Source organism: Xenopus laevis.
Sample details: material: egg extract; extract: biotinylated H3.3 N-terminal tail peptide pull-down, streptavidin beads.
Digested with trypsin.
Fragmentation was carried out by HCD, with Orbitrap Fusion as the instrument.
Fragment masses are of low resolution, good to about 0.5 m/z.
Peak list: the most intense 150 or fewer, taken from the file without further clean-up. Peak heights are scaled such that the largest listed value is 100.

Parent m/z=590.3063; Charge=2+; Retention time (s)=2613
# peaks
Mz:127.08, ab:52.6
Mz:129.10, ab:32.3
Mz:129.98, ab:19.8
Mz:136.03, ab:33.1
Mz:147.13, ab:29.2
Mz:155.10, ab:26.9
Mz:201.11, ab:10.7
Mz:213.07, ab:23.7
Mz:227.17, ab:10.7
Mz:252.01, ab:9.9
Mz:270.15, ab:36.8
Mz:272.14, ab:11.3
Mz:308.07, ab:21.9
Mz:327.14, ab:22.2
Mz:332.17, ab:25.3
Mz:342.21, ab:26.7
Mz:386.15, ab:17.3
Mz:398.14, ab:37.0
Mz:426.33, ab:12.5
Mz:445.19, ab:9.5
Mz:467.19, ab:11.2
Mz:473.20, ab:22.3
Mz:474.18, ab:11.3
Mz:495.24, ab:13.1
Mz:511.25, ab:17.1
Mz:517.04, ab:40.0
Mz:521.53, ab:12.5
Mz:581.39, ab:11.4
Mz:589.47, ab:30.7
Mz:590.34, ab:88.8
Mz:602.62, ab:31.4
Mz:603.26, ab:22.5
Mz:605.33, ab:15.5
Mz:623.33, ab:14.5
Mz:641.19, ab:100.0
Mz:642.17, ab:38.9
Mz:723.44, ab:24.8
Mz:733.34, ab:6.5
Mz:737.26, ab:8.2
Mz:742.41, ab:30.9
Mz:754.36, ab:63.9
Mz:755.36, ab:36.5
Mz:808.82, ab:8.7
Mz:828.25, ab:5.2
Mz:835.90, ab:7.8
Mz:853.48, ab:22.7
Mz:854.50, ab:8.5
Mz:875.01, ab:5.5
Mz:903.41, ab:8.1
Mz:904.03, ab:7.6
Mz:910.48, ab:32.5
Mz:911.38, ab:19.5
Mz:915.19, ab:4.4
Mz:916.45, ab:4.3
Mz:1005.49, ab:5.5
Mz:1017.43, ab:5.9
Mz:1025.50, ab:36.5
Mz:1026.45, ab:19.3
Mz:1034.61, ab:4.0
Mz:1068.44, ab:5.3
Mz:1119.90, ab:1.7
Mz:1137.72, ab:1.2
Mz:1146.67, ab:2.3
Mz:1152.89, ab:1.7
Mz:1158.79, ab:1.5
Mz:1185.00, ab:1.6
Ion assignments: [(147.13, "y1"), (473.20, "y3"), (641.19, "y5"), (754.36, "y6"), (853.48, "y7"), (910.48, "y8"), (1025.50, "y9"), (155.10, "b2"), (270.15, "b3"), (327.14, "b4"), (129.10, "y1-H2O"), (623.33, "y5-H2O"), (252.01, "b3-H2O"), (127.08, "a2"), (511.25, "a6"), (1005.49, "a10"), (581.39, "precursor-H2O²⁺"), (136.03, "imm(Y)"), (642.17, "y5 M+1"), (755.36, "y6 M+1"), (854.50, "y7 M+1"), (911.38, "y8 M+1"), (1026.45, "y9 M+1")]
ID: GPDGVLPAYYK
Probability correct: 0.99
Formula: C56H82N12O16
Theoretical neutral mass: 1178.5972 Da
Error: +0.7 ppm
Intensity explained: 52%
Backbone bonds with an ion: 7 of 10
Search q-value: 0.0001
Order not fixed by the main ion series: G1-P2, P7-A8